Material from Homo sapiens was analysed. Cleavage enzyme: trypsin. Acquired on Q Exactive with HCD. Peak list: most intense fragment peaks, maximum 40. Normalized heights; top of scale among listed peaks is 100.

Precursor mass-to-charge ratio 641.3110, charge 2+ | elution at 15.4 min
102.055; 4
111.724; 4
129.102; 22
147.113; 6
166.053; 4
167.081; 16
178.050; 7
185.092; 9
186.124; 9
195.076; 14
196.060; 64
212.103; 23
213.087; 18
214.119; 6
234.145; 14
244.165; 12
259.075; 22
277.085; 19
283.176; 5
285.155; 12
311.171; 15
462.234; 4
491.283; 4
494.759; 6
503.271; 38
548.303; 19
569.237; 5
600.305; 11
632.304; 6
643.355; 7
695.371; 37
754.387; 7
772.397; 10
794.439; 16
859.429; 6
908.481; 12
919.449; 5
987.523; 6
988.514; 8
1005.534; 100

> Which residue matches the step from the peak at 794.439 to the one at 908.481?
Between the peaks lies a gap of 114.042, matching asparagine (N), for which the residue mass is 114.043.

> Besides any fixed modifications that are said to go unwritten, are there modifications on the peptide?
The answer is yes: oxidation on M2.

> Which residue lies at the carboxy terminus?
Lysine (K).

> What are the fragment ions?
147.11: y1 | 234.15: y2 | 491.28: y4 | 548.30: y5 | 695.37: y6 | 794.44: y7 | 908.48: y8 | 1005.53: y9 | 503.27: y9(2+) | 277.09: b2 | 129.10: y1-H2O | 987.52: y9-H2O | 988.51: y9-NH3 | 494.76: y9-NH3(2+) | 213.09: b2-CH4SO | 259.08: b2-H2O | 569.24: b5-H2O | 102.06: a1 | 632.30: prec-H2O(2+) | 186.12: internal-GK | 212.10: internal-PN | 214.12: internal-NV | 311.17: internal-PNV | 462.23: internal-FGKE | 643.36: internal-PNVFGK

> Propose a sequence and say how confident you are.
EM(ox)PNVFGKESK (confident)

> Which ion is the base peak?
m/z 1005.534 is due to y9, that is, the last 9 residues (PNVFGKESK), charge 1+.

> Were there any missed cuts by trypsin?
1, C-terminal to K8.

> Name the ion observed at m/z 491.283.
m/z 491.283 represents y4, namely the last 4 residues (KESK), charge 1+.